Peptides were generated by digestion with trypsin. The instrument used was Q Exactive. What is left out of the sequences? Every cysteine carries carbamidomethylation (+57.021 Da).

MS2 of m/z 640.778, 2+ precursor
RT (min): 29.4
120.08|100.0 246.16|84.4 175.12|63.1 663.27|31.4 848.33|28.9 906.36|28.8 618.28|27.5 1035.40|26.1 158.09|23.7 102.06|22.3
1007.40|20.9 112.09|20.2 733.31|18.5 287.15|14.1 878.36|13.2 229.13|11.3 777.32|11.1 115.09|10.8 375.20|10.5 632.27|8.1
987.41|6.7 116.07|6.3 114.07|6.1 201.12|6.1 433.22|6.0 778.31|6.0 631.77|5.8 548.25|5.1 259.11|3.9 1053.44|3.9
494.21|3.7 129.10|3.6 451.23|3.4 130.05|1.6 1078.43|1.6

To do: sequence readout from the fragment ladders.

The precursor's neutral mass is 1279.541 Da, given m/z 640.778 and charge 2+.

Start at 19.018 (water plus a proton) and follow the y series from the C-terminus:
y1 175.12: +156.10 = R
y2 246.16: +71.04 = A
y3 375.20: +129.04 = E
y5 618.28: +243.08 = a gap, perhaps D + Q, or E + N
y6 733.31: +115.03 = D
y7 848.33: +115.02 = D
MH+ minus the last y ion: 432.22 = a gap that this step does not resolve

Take a proton (1.007) as the start and read the b series from the N-terminus:
b1 130.05: +129.04 = a mass that would fit E
b3 433.22: +303.17 = a gap, perhaps F + R
b4 548.25: +115.03 = D
b5 663.27: +115.02 = D
b6 777.32: +114.05 = N
b7 906.36: +129.04 = E
b8 1035.40: +129.04 = E
(MH+ - H2O) less the final b ion: 227.14 = a gap, perhaps A + R, or L/I + N, or Q + V

Partial sequence: (129.04 Da)(303.17 Da)DDNEEAR.

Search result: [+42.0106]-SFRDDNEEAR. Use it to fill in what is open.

The gap of 129.04 is [+42.0106]-S, calculated 129.043.
The gap of 303.17 is FR, calculated 303.170.
Total: 1279.543 Da calculated, 1279.541 Da from the precursor.

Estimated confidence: near certain
Fragment assignments: 102.06 is a1, 112.09 is Imm-R-NH3, 120.08 is Imm-F, 130.05 is b1, 158.09 is y1-NH3, 175.12 is y1, 229.13 is y2-NH3, 246.16 is y2, 259.11 is b2-H2O, 375.20 is y3, 433.22 is b3, 494.21 is y8-NH3 2+, 548.25 is b4, 618.28 is y5, 631.77 is precursor-H2O 2+, 632.27 is precursor-NH3 2+, 663.27 is b5, 733.31 is y6, 777.32 is b6, 848.33 is y7, 878.36 is a7, 906.36 is b7, 987.41 is y8-NH3, 1007.40 is a8, 1035.40 is b8